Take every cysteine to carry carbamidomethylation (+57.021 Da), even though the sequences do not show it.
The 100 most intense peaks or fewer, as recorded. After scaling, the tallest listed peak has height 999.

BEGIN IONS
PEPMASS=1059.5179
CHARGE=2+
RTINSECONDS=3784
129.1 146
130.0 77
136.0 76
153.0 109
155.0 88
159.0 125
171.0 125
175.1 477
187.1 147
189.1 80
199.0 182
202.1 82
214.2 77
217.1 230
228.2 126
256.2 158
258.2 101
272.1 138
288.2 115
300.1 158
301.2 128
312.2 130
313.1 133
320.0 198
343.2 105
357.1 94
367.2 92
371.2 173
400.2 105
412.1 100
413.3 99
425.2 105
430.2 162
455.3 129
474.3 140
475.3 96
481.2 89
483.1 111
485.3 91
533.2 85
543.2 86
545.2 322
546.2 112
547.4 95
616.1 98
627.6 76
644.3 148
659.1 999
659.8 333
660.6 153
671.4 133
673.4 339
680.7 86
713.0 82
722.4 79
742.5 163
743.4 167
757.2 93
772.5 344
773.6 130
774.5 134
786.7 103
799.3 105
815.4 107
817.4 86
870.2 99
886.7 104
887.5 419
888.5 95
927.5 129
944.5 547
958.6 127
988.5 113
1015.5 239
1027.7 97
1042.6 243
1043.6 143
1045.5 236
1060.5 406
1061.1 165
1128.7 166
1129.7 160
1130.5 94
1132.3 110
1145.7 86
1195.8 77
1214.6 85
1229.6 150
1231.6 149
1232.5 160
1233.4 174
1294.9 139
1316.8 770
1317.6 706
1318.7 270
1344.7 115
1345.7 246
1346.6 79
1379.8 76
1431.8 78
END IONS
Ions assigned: 175.1 (y1 +R), 312.2 (y2 +H), 659.1 (y5 +PSY), 772.5 (y6 +L), 1231.6 (y10), 1344.7 (y11 +L), 320.0 (b3 +TAM(ox)), 774.5 (b7), 887.5 (b8 +L), 988.5 (b9 +T), 1232.5 (b11 +ED), 545.2 (y4-NH3), 155.0 (b2-H2O), 644.3 (b6-NH3), 757.2 (b7-NH3), 1431.8 (a13), 1214.6 (b11-H2O or y10-NH3), 136.0 (Imm-Y), 546.2 (y4-NH3 M+1), 773.6 (y6 M+1), 888.5 (b8 M+1)
Proposed sequence: TAM(ox)VQNLLTEDNLPSYHR
Posterior probability: 99%
Modifications: oxidation on M3 | Elemental formula: C90H144N26O31S | Bonds covered: 9 of 17 | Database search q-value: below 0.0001 | Neutral mass: 2117.021 Da

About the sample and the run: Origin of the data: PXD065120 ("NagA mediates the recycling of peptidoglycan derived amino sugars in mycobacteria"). The sample originates from Mycolicibacterium smegmatis. The sample: material: whole cells; medium: Middlebrook 7H9; time: mid-exponential phase (OD600 0.8); genotype: nagA deletion mutant. Cleavage enzyme: trypsin. MS used: Orbitrap Fusion. Fragments were measured at unit resolution, so match them within 0.5 m/z.